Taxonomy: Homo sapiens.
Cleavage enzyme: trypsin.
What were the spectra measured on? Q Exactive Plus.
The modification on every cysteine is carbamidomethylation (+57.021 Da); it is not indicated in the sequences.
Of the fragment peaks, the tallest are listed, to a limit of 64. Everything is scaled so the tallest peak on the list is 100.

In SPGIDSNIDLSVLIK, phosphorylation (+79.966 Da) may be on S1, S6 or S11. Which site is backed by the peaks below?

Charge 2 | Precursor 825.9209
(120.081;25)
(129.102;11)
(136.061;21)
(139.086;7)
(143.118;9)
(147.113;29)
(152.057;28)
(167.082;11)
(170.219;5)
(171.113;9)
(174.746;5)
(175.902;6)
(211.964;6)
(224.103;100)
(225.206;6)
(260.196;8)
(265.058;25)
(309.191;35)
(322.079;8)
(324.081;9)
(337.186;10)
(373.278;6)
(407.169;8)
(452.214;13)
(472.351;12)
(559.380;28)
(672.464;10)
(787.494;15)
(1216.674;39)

When tested against b2 at 265.058, b3 at 322.079 and y11 at 1216.674, the placement at S1 holds and the placement at S6 does not. The site that agrees with b2 at 265.058, y5 at 559.380 and y11 at 1216.674 is S1 and not S11. The site is S1: S[Phospho]PGIDSNIDLSVLIK.

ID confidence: 99%
Peak assignments: y1-18 at 129.102, int GI-28 at 143.118, y1 at 147.113, b2-98 at 167.082, int GI at 171.113, b3-98 at 224.103, y2 at 260.196, b2 at 265.058, b3 at 322.079, b4-98 at 337.186, y3 at 373.278, b5-98 at 452.214, y4 at 472.351, y5 at 559.380, y6 at 672.464, y7 at 787.494, y11 at 1216.674